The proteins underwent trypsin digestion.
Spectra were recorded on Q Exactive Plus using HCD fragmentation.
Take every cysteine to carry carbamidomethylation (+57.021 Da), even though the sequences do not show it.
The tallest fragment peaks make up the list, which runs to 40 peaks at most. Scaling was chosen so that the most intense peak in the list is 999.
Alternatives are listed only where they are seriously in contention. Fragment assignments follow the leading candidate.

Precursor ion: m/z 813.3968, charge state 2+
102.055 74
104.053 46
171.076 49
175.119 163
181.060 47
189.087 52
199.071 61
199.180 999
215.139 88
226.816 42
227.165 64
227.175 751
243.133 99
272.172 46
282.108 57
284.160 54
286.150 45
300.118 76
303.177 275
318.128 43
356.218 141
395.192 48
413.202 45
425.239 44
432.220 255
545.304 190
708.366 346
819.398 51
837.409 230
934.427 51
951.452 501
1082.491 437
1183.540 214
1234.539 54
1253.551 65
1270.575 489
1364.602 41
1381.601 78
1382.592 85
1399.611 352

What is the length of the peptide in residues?
Peptide length = 13 residues.

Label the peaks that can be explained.
Imm-E (102.055), Imm-M (104.053), internal ST-H2O (171.076), y1 (175.119), internal ST (189.087), a2 (199.180), internal LE-CO (215.139), b2 (227.175), internal LE (243.133), y2-NH3 (286.150), internal EST-H2O (300.118), y2 (303.177), internal EST (318.128), b3 (356.218), b4-H2O (425.239), y3 (432.220), y4 (545.304), y5 (708.366), y6-H2O (819.398), y6 (837.409), y7-NH3 (934.427), y7 (951.452), y8 (1082.491), y9 (1183.540), y10-NH3 (1253.551), y10 (1270.575), y11-H2O (1381.601), y11-NH3 (1382.592), y11 (1399.611)

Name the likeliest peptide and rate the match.
LLESTMNEYIEQR
Confidence: confident, 99%

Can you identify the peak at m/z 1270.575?
The ion y10 gives the peak at m/z 1270.575; it corresponds to the last 10 residues (STMNEYIEQR), charge 1+.

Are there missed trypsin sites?
The peptide contains none.

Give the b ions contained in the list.
b2 and b3.

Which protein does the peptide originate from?
Glutamate receptor (GRIA1, A0A8D1UTC3), residues 717 to 729; number of other genes with the same peptide: 17.